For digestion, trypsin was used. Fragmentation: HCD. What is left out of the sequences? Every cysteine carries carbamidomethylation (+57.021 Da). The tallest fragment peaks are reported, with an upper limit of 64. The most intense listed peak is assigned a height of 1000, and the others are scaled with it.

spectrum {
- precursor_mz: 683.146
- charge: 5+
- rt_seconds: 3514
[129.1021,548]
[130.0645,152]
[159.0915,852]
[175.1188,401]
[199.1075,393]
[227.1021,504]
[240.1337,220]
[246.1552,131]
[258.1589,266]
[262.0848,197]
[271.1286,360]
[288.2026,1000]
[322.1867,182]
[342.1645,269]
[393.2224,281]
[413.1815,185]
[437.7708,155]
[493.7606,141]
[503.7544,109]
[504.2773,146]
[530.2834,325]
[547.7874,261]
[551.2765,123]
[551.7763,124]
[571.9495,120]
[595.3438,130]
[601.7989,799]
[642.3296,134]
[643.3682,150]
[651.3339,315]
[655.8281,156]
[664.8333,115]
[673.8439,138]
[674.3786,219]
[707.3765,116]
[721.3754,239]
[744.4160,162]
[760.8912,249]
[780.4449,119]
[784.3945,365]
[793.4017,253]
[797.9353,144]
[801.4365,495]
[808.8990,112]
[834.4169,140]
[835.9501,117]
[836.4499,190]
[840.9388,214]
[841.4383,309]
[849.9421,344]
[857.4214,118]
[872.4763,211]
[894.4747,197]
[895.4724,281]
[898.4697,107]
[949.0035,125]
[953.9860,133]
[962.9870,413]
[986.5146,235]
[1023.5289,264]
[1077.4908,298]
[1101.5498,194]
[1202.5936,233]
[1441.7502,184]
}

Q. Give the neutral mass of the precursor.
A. 3410.694 Da; that is (m/z − 1.00728) times 5.

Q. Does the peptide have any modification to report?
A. No, nothing to report.

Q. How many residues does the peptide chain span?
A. The peptide is 30 residues long.

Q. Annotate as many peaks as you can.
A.
175.1188,y1
246.1552,y2
393.2224,y3
530.2834,y4
643.3682,y5
322.1867,y5²⁺
744.4160,y6
801.4365,y7
872.4763,y8
986.5146,y9
493.7606,y9²⁺
1101.5498,y10
551.2765,y10²⁺
1202.5936,y11
601.7989,y11²⁺
651.3339,y12²⁺
808.8990,y14²⁺
857.4214,y15²⁺
571.9495,y15³⁺
793.4017,b14²⁺
849.9421,b15²⁺
898.4697,b16²⁺
962.9870,b17²⁺
642.3296,b17³⁺
240.1337,b2-H2O
840.9388,b15-H2O²⁺
841.4383,b15-NH3²⁺
953.9860,b17-H2O²⁺
199.1075,internal PT
227.1021,internal PE
413.1815,internal PEW
159.0915,W immonium
551.7763,y10²⁺ 13C

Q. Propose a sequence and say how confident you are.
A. EKPTIKWERADGSSLPEWVTDNAGTLHFAR
ID confidence: 0.98

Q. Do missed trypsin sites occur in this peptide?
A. Missed cleavage count: 2; located after K6 and R9.

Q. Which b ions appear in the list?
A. b14, b15, b16 and b17.

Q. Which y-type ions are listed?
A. y1, y2, y3, y4, y5, y6, y7, y8, y9, y10, y11, y12, y14 and y15.

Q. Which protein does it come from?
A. Inactive tyrosine-protein kinase 7 (PTK7, Q13308), residues 530 to 559.